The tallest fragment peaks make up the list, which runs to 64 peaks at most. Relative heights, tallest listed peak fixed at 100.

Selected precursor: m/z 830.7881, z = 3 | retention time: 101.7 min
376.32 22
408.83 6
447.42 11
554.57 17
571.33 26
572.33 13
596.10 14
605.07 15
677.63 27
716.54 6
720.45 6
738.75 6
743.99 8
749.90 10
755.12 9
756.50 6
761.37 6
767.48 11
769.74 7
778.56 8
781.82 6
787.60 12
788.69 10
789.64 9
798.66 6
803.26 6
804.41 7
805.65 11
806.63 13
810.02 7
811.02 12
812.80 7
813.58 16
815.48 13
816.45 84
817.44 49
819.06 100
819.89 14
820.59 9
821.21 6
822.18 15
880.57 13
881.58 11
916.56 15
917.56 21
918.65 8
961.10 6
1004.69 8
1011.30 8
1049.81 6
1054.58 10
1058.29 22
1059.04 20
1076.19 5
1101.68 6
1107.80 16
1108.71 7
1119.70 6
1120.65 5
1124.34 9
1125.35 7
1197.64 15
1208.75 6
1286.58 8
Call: [TMT6plex]-QNVPVINITYDSTPEDVK[TMT6plex]
Posterior probability: 99%
Modified residues: a TMT 6/10/11-plex tag on the N-terminus and a TMT 6/10/11-plex tag on K18; Molecular formula: C105[13C]8H182N24[15N]2O36; Calculated monoisotopic mass: 2489.3419 Da; Error: +0.2 ppm; Explained intensity: 47%; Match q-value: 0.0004; Source protein: Epidermal growth factor receptor kinase substrate 8 (EPS8, Q12929); Position in protein: 714-731; Measured neutral mass: 2489.342 Da
Annotated peaks:
376.32 22 y1
408.83 6 y5++
447.42 11 unassigned
554.57 17 unassigned
571.33 26 b3
572.33 13 b3 13C
596.10 14 b9-H2O++
605.07 15 b9++
677.63 27 b10-H2O++
716.54 6 unassigned
720.45 6 unassigned
738.75 6 unassigned
743.99 8 b11++
749.90 10 unassigned
755.12 9 unassigned
756.50 6 unassigned
761.37 6 unassigned
767.48 11 b5
769.74 7 unassigned
778.56 8 b12-H2O++
781.82 6 unassigned
787.60 12 b12++
788.69 10 unassigned
789.64 9 unassigned
798.66 6 unassigned
803.26 6 unassigned
804.41 7 unassigned
805.65 11 unassigned
806.63 13 unassigned
810.02 7 unassigned
811.02 12 unassigned
812.80 7 unassigned
813.58 16 unassigned
815.48 13 unassigned
816.45 84 y5
817.44 49 y5 13C
819.06 100 unassigned
819.89 14 unassigned
820.59 9 unassigned
821.21 6 unassigned
822.18 15 unassigned
880.57 13 b6
881.58 11 unassigned
916.56 15 unassigned
917.56 21 y6
918.65 8 y6 13C
961.10 6 unassigned
1004.69 8 y7
1011.30 8 unassigned
1049.81 6 unassigned
1054.58 10 unassigned
1058.29 22 b17++ or y17-H2O++
1059.04 20 unassigned
1076.19 5 unassigned
1101.68 6 y8-H2O
1107.80 16 b8
1108.71 7 b8 13C
1119.70 6 y8
1120.65 5 y8 13C
1124.34 9 unassigned
1125.35 7 unassigned
1197.64 15 unassigned
1208.75 6 b9
1286.58 8 unassigned

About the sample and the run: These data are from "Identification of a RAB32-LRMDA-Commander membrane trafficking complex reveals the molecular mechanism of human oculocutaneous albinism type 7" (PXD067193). The sample under study is from Homo sapiens. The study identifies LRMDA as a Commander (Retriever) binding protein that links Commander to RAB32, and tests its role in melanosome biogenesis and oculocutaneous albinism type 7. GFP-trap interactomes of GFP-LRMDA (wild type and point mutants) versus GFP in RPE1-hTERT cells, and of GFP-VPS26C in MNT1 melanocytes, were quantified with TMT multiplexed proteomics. The sample: material: GFP-trap pulldown from cultured cells; treatment: GFP-trap pull-down; method: TMT 10plex, high-pH fractionated, SPS-MS3, Proteome Discoverer result file. Proteins were proteolysed with trypsin. The method of fragmentation was CID. Fragment masses are of low resolution, good to about 0.5 m/z.